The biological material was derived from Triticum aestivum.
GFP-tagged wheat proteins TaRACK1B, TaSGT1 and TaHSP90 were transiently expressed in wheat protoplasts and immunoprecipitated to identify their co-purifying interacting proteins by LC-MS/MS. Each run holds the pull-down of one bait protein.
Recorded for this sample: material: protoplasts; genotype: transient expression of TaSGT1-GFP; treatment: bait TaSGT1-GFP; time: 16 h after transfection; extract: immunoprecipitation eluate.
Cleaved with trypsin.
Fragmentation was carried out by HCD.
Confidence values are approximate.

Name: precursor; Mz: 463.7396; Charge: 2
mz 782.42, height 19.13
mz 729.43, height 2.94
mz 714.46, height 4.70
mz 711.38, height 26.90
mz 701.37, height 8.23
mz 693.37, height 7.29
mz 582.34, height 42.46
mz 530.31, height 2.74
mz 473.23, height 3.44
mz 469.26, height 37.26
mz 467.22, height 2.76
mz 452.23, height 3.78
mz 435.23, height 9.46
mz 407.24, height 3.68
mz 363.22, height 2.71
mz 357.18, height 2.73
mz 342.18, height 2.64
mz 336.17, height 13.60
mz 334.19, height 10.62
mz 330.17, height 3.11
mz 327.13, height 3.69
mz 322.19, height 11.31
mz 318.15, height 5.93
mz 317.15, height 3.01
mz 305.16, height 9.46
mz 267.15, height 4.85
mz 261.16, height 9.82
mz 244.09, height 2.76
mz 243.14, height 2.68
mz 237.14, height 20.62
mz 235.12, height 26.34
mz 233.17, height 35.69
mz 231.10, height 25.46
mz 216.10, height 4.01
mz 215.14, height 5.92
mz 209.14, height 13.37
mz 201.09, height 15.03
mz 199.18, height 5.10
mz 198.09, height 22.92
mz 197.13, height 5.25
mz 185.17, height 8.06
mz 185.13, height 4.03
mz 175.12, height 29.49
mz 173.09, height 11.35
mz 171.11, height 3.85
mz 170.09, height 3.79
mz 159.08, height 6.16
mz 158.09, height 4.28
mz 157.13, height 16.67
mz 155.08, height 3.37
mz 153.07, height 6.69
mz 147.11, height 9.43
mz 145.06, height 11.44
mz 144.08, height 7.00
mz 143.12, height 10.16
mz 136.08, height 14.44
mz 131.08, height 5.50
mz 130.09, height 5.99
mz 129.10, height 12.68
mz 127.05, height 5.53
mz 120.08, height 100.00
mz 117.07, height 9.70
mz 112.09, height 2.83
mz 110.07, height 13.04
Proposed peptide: GSAEIFFR
Confidence in the match: firm, 99%
Molecular formula: C43H63N11O12; Calculated mass: 925.4658 Da; Mass error: -1.2 ppm; Backbone bonds with an ion: 7 of 7; Measured neutral mass: 925.465 Da
Peak labels:
112.09,imm(R-NH3)
117.07,a2
120.08,imm(F)
127.05,b2-H2O
131.08,internal SA-CO
145.06,b2
158.09,y1-NH3
159.08,internal SA
173.09,internal AE-CO
175.12,y1
198.09,b3-H2O
201.09,internal AE
215.14,internal EI-CO
216.10,b3
233.17,internal IF-CO
243.14,internal EI
261.16,internal IF
305.16,y2-NH3
322.19,y2
327.13,b4-H2O
435.23,y7++
452.23,y3-NH3
469.26,y3
582.34,y4
693.37,y5-H2O
711.38,y5
782.42,y6